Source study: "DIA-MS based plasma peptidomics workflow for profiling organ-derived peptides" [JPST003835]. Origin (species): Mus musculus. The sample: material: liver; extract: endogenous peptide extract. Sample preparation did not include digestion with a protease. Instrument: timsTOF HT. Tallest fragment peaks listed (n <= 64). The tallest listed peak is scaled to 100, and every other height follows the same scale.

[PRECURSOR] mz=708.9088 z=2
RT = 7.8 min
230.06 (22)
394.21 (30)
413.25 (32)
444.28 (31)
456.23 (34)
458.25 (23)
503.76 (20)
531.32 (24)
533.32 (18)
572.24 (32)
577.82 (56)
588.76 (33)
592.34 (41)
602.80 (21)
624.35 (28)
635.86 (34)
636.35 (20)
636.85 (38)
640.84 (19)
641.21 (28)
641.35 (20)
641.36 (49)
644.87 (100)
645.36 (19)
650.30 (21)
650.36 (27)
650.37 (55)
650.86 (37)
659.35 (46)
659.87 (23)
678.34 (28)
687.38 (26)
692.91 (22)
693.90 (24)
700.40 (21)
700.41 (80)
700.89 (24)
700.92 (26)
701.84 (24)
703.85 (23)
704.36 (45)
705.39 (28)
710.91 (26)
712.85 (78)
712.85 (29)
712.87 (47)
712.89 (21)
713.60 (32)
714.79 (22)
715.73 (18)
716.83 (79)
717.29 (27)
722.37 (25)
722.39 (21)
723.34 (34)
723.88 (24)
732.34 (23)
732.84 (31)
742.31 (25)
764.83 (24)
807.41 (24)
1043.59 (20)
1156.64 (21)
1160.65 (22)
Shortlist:
#1 KQSVDKVTSPTKV (0.90)
Mods: none; Formula: C61H109N17O21; Precursor error: +3.3 ppm; Bonds covered: 5 of 12; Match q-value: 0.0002; From protein: Caldesmon 1 (Cald1, E9QA15); Location: 756-768; Organism: Mus musculus; Order not shown by the fragments: S3-T8, P10-K12
Fragment ions:
y4	444.28
y5	531.32
y11	1160.65
y12^2	644.87
b12^2	650.37
y12-H2O^2	635.86
y12-NH3^2	636.35
b12-H2O^2	641.36
precursor-NH3^2	700.40
precursor-NH3^2 iso1	700.89